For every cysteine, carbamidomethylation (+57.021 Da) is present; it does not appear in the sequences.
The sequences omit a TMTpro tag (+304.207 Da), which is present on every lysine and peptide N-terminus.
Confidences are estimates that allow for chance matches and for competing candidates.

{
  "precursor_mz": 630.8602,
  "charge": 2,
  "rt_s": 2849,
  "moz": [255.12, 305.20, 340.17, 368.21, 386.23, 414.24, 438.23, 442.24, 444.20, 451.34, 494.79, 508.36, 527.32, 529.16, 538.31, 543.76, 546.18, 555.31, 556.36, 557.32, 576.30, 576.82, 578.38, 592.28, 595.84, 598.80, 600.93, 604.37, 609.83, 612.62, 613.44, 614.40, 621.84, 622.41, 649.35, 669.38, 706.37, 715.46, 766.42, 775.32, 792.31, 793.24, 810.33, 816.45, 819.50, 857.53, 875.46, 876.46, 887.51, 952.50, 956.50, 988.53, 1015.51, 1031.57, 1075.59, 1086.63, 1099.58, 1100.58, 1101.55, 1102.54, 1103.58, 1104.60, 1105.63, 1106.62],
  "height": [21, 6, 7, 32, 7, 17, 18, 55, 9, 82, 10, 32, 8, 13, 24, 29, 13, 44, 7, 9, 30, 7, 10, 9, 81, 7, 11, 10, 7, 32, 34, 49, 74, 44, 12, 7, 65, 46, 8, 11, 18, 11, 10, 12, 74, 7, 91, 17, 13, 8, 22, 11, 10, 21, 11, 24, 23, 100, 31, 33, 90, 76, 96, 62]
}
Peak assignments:
414.24: a1
442.24: b1
508.36: b7^2
527.32: a2
543.76: b8^2
555.31: b2
556.36: b2 M+1
592.28: y5
621.84: p-18^2
649.35: y6
669.38: b4
706.37: y7
816.45: b5
819.50: y8
887.51: b6
1015.51: b7
1086.63: b8
Peptide matches: {"HLGGFAQAR": "near certain, 99%"}
Molecular formula: C50[13C]7H90N16[15N]2O14
Precursor error: -0.1 ppm
Bonds covered: 8 of 8
From protein: Aminodeoxychorismate lyase (KY5_2538, A0A291Q7P6)
Protein positions: 135-143
Protein's organism: Streptomyces formicae

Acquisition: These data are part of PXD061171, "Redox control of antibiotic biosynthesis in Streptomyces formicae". Taxon: Streptomyces formicae. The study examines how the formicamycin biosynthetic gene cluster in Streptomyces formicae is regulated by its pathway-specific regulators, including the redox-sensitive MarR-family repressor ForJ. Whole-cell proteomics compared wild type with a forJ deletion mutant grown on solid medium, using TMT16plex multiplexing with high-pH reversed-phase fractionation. Sample conditions: material: whole-cell biomass; medium: SFM agar; time: 5 days growth. Protein digestion was performed with trypsin. The instrument in this experiment was Orbitrap Eclipse; ions were fragmented by CID. The fragment scans are low resolution (about ±0.5 m/z).